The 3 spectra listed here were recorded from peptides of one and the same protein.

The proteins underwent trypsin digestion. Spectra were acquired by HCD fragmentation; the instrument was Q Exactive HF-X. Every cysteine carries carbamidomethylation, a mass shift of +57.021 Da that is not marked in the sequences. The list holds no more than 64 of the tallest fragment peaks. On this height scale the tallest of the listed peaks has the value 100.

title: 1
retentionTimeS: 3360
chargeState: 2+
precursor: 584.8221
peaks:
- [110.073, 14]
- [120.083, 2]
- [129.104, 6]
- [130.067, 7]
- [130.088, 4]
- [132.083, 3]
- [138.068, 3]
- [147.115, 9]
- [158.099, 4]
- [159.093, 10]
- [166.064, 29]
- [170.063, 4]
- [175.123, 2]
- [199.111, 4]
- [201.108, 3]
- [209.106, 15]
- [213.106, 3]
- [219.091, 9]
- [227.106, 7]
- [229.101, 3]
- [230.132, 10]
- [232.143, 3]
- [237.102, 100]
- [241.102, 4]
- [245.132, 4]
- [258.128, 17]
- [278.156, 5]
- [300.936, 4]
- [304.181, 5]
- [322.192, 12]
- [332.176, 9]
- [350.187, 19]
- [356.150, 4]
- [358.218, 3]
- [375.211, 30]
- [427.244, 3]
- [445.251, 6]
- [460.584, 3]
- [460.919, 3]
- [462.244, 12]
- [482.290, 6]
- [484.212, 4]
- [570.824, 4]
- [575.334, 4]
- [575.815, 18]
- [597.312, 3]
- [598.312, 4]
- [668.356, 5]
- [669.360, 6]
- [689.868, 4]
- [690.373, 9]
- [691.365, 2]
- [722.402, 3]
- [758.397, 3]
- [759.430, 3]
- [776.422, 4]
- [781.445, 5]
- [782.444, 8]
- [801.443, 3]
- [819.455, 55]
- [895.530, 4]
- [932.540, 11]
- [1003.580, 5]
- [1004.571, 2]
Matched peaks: [(147.115, "y1"), (278.156, "y2"), (375.211, "y3"), (462.244, "y4"), (575.334, "y5"), (722.402, "y6"), (819.455, "y7"), (932.540, "y8"), (1003.580, "y9"), (166.064, "b1"), (237.102, "b2"), (350.187, "b3"), (129.104, "y1-H2O"), (130.088, "y1-NH3"), (801.443, "y7-H2O"), (219.091, "b2-H2O"), (332.176, "b3-H2O"), (776.422, "b7-H2O"), (138.068, "a1"), (209.106, "a2"), (322.192, "a3"), (575.815, "prec-H2O++"), (245.132, "int(PF)"), (358.218, "int(LPF)"), (445.251, "int(PFLS)"), (110.073, "imm(H)"), (120.083, "imm(F)")]
Best match: (fo)-HALPFLSPMK [85%] or something unlisted [15%]

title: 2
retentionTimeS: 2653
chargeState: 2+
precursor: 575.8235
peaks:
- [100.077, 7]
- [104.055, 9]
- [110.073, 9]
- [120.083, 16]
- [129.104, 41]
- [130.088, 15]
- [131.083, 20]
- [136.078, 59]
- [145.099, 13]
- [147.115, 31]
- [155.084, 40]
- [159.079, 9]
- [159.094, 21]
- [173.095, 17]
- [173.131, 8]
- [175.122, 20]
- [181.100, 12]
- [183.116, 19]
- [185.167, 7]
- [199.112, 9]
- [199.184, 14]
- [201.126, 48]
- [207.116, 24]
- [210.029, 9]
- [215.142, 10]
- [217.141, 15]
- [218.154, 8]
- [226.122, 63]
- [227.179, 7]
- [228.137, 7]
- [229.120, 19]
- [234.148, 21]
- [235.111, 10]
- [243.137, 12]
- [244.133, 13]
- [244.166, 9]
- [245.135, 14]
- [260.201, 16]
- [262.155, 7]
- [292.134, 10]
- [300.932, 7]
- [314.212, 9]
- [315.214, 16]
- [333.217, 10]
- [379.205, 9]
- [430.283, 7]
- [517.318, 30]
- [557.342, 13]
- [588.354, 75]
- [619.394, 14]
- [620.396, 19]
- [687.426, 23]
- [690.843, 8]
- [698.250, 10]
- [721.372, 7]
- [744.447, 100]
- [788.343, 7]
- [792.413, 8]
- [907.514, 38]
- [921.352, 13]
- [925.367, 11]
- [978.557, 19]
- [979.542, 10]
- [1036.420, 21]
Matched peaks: [(175.122, "y1"), (430.283, "y4"), (517.318, "y5"), (588.354, "y6"), (687.426, "y7"), (744.447, "y8"), (907.514, "y9"), (978.557, "y10"), (173.095, "b2"), (244.133, "b3"), (155.084, "b2-H2O"), (226.122, "b3-H2O"), (145.099, "a2"), (131.083, "int(AS-CO)"), (159.079, "int(AS)"), (207.116, "int(AY-CO)"), (228.137, "int(GVA)"), (235.111, "int(AY)"), (292.134, "int(AYG)"), (136.078, "imm(Y)")]
Best match: ATAYGVASALAR [99%]

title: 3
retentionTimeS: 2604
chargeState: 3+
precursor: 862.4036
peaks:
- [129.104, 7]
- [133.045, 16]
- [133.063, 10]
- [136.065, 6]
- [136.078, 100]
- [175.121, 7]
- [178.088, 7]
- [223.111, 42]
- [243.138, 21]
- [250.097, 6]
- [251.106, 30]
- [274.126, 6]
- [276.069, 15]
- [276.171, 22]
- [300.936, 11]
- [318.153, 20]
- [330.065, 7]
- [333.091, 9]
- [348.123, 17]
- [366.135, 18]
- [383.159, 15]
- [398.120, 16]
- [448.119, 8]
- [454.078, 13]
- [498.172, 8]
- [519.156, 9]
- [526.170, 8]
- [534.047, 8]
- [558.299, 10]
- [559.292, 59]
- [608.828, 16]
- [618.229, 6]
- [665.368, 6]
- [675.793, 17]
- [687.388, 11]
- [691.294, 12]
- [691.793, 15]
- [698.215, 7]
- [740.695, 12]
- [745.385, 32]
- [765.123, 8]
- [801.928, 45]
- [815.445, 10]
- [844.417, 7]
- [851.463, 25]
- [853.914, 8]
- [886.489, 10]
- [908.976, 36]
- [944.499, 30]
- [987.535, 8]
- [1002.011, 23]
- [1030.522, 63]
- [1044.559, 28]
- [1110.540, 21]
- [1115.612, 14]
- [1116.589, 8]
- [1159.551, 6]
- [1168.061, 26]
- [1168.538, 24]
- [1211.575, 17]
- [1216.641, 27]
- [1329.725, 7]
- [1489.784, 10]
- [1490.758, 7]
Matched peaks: [(175.121, "y1"), (276.171, "y2"), (559.292, "y5"), (687.388, "y6"), (815.445, "y7"), (886.489, "y8"), (987.535, "y9"), (1044.559, "y10"), (558.299, "y11++"), (1216.641, "y12"), (608.828, "y12++"), (1329.725, "y13"), (665.368, "y13++"), (745.385, "y14++"), (801.928, "y15++"), (851.463, "y16++"), (908.976, "y17++"), (944.499, "y18++"), (1002.011, "y19++"), (1030.522, "y20++"), (1110.540, "y21++"), (740.695, "y21+++"), (1168.061, "y22++"), (1211.575, "y23++"), (251.106, "b2"), (366.135, "b3"), (526.170, "b4"), (698.215, "b6"), (348.123, "b3-H2O"), (223.111, "a2"), (498.172, "a4"), (274.126, "int(IC)"), (276.069, "int(DC)"), (333.091, "int(DCG)"), (448.119, "int(DCGD)"), (133.045, "imm(C(cam))"), (136.078, "imm(Y)")]
Best match: YSDCGDADVICITAGTAQKPGETR [99%]

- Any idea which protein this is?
  L-lactate dehydrogenase (ldh, A0A2X0QQL6, Brochothrix thermosphacta).

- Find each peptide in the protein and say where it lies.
  HALPFLSPMK (55-64), YSDCGDADVICITAGTAQKPGETR (70-93), ATAYGVASALAR (230-241).

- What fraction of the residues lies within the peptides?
  Covered: 46 of 321 residues = 14%.